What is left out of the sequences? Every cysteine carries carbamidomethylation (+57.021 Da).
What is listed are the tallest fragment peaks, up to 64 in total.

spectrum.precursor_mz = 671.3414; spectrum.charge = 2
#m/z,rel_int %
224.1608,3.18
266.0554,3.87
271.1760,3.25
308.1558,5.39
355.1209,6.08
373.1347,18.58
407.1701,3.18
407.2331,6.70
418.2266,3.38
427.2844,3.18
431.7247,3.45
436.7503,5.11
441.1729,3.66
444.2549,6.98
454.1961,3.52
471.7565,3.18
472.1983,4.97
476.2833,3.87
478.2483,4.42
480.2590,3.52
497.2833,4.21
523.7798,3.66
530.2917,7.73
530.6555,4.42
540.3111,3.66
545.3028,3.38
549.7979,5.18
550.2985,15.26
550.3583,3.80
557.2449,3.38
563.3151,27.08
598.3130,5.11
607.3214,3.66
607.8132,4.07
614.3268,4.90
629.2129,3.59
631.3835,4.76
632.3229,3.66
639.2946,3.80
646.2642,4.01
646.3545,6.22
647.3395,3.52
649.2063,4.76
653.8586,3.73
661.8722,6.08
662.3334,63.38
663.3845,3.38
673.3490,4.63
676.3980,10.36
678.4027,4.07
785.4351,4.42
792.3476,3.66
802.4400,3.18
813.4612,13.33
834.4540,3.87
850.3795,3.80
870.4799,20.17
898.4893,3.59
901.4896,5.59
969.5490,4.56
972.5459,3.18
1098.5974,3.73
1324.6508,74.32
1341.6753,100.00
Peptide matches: {"QDEVGHLSTSIR": "almost certain, 99%"}
Calculated mass: 1340.6684 Da
Precursor error: -0.1 ppm
Matched intensity: 53%
Protein: histidine kinase (bvrS, Q57AG8)
Protein positions: 341-352
Taxon: Brucella abortus
Observed mass: 1340.668 Da
Residues whose order the peaks leave open: T9-R12
Peak labels:
m/z 271.1760: y2-NH3
m/z 355.1209: b3-H2O
m/z 373.1347: b3
m/z 407.2331: y7++
m/z 454.1961: b4-H2O
m/z 472.1983: b4
m/z 476.2833: y4
m/z 545.3028: y5-H2O
m/z 549.7979: y10++
m/z 563.3151: y5
m/z 598.3130: y11-H2O++
m/z 607.3214: y11++
m/z 662.3334: parent-H2O++
m/z 676.3980: y6
m/z 813.4612: y7
m/z 870.4799: y8
m/z 969.5490: y9
m/z 1098.5974: y10
m/z 1341.6753: parent

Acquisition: Sample origin: Brucella abortus. Experimental condition: material: cell lysate; extract: Strep-tag affinity pull-down of MpcA (MagStrep XT beads). Proteins were subjected to digestion with trypsin. Tandem mass spectra were obtained on timsTOF Pro.